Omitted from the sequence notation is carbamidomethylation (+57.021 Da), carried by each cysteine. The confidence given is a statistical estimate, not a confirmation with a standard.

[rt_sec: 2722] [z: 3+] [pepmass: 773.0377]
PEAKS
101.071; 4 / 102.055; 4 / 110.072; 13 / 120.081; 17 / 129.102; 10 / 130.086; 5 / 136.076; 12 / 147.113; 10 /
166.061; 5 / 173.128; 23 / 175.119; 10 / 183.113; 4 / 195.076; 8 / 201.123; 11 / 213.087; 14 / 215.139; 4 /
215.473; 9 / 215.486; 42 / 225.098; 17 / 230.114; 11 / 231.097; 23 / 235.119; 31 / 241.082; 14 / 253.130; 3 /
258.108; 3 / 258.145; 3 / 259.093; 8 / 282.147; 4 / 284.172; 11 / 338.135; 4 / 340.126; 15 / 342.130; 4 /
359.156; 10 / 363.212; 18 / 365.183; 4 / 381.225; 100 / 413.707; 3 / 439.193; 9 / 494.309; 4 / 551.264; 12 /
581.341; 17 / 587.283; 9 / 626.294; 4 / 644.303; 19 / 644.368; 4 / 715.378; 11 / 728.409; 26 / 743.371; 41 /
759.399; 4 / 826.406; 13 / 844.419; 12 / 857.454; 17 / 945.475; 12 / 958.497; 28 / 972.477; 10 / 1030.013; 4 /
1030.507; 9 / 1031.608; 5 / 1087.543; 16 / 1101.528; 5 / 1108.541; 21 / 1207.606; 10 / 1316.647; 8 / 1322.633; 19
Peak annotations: 147.113 y1 +K | 284.172 y2 +H | 381.225 y3 +P | 494.309 y4 +I | 581.341 y5 +S | 728.409 y6 +F | 857.454 y7 +E | 958.497 y8 +T | 1087.543 y9 +E | 1316.647 y11 +TQ | 1030.013 y19^2+ | 259.093 b2 +EE | 129.102 y1-H2O | 130.086 y1-NH3 | 363.212 y3-H2O | 972.477 y18-H2O^2+ | 241.082 b2-H2O | 338.135 b3-H2O | 102.055 a1 | 231.097 a2 | 173.128 VT-CO internal | 183.113 VT-H2O internal | 201.123 VT internal | 230.114 TQ internal | 235.119 PH internal | 258.108 QE internal | 258.145 GVT internal | 282.147 PPS internal | 359.156 TQE internal | 587.283 PPSTGF internal | 101.071 immonium Q | 110.072 immonium H | 120.081 immonium F | 1030.507 y19^2+ isotope
Sequence: EEPPSTGFGVTQETEFSIPHK
Estimated probability: 99%
PTMs: none; Chemical formula: C103H153N25O36; Theoretical neutral mass: 2316.0910 Da; Precursor mass error: +0.1 ppm; Explained intensity: 58%; Bond coverage: 11 of 20; Protein's organism: Homo sapiens; Residues the ladder does not order: P3-V10, T11-Q12

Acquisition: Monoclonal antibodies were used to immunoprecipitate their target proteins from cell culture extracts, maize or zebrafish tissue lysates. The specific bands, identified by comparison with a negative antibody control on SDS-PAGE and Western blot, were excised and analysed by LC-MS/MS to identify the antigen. The sample: material: SDS-PAGE gel band of immunoprecipitate; treatment: immunoprecipitation with monoclonal antibody; extract: antibody pull-down, in-gel digest. Protease: trypsin. Acquired with HCD fragmentation.